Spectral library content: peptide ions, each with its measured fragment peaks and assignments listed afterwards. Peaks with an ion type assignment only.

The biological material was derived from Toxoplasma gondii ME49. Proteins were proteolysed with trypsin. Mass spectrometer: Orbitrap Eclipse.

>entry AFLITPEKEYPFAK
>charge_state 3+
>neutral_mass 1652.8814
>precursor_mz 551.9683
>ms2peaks
120.081 (I=100) <F immonium>
129.102 (I=13) <y1-H2O>
136.076 (I=11) <Y immonium>
147.113 (I=9) <y1>
191.118 (I=47) <a2>
199.181 (I=9) <internal-LI-CO>
219.112 (I=21) <b2>
227.101 (I=9) <internal-PE>
227.175 (I=16) <internal-LI>
554.790 (I=50) <y9^2+>
605.313 (I=46) <y10^2+>
661.855 (I=9) <y11^2+>
718.395 (I=20) <y12^2+>
754.382 (I=13) <y6>
882.462 (I=9) <y7>
1108.573 (I=36) <y9>
//
Conf.: confident

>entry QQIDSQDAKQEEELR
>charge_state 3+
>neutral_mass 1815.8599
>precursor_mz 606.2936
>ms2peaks
175.119 (I=31) <y1>
239.114 (I=29) <b2-H2O>
240.099 (I=46) <b2-NH3>
288.204 (I=49) <y2>
417.247 (I=22) <y3>
467.225 (I=17) <b4-H2O>
501.767 (I=17) <y8^2+>
546.290 (I=23) <y4>
600.290 (I=34) <p-H2O^3+>
600.629 (I=72) <p-NH3^3+>
614.805 (I=13) <y10-NH3^2+>
623.303 (I=13) <y10^2+>
666.826 (I=42) <y11^2+>
675.335 (I=60) <y5>
715.833 (I=28) <y12-NH3^2+>
724.338 (I=77) <y12^2+>
780.886 (I=24) <y13^2+>
785.389 (I=13) <y6-H2O>
786.368 (I=32) <y6-NH3>
797.348 (I=41) <b7-H2O>
803.391 (I=100) <y6>
868.378 (I=15) <b8-H2O>
931.481 (I=33) <y7>
1002.529 (I=32) <y8>
1117.561 (I=19) <y9>
//
Conf.: confident